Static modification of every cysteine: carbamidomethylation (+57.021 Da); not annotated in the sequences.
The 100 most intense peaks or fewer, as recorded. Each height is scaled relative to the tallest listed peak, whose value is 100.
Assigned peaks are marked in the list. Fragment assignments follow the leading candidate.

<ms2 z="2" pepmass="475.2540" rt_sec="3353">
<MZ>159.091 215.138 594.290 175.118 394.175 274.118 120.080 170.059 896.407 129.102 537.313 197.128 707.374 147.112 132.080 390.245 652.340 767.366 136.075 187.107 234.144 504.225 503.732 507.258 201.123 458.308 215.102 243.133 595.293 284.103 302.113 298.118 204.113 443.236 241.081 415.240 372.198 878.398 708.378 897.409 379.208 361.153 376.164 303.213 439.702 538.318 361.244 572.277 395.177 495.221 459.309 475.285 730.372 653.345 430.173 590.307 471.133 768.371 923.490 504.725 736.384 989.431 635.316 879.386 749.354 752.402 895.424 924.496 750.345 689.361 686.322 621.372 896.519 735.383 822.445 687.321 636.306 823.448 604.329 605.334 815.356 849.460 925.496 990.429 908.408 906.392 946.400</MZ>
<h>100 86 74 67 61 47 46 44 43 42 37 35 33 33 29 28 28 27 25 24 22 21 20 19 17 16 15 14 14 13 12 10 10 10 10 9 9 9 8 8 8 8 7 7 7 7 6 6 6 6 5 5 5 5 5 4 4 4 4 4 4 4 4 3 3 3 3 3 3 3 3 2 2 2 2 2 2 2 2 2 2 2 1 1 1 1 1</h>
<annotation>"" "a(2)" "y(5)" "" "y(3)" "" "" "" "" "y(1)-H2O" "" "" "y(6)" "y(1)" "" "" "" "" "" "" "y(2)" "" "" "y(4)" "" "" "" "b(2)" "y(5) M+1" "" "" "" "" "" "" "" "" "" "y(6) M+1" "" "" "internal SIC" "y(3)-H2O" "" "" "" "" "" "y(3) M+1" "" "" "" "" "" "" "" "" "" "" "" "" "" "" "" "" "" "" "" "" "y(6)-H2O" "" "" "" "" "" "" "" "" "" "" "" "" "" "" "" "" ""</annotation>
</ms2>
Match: EIISICSK
ID confidence: high
Modified residues: only the fixed ones | Precursor mass error: -1.7 ppm | Share of listed intensity explained: 32% | Backbone bonds with an ion: 6 of 7 | Protein match: Rotatin (RTTN, Q86VV8) | Residues: 593-600 | Stretches of unproven order: E1-I2
Looks chimeric with: RTNAENEFVTIK (3+, m/z 474.58): y(3) = 361.244, b(3) = 372.198, b(4) = 443.236, b(5) = 572.277, b(6) = 686.322

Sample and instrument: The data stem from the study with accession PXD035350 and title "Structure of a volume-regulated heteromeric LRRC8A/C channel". The study's record names Homo sapiens and Mus musculus. Proteolytic enzyme: trypsin. Tandem mass spectra were obtained on Orbitrap Exploris 480.